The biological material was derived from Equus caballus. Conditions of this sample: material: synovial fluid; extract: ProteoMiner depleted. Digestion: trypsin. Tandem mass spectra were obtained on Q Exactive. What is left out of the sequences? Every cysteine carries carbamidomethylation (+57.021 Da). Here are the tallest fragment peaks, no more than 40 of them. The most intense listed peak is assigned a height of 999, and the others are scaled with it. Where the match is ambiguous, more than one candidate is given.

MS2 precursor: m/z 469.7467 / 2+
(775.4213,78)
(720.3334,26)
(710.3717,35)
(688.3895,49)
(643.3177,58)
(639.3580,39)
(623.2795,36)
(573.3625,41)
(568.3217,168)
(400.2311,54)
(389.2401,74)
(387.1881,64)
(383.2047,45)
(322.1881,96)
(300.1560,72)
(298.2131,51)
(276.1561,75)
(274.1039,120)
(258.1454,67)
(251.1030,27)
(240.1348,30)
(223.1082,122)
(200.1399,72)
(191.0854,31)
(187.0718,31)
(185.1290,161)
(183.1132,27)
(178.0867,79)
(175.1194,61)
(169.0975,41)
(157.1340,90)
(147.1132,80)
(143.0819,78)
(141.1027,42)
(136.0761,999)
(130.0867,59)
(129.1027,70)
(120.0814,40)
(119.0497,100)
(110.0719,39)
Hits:
1. YSDALLEK [confident, 99%]
Modifications: none; Molecular formula: C42H67N9O15; Monoisotopic mass: 937.4757 Da; Mass error: +3.4 ppm; Bonds covered: 6 of 7; Precursor neutral mass: 937.479 Da
Peaks accounted for:
129.1027 → y1-H2O
130.0867 → y1-NH3
136.0761 → imm(Y)
147.1132 → y1
157.1340 → internal AL-CO
185.1290 → internal AL
187.0718 → internal DA
223.1082 → a2
251.1030 → b2
258.1454 → y2-H2O
274.1039 → internal SDA
276.1561 → y2
298.2131 → internal ALL
300.1560 → internal DAL
387.1881 → internal SDAL
389.2401 → y3
573.3625 → y5
688.3895 → y6
775.4213 → y7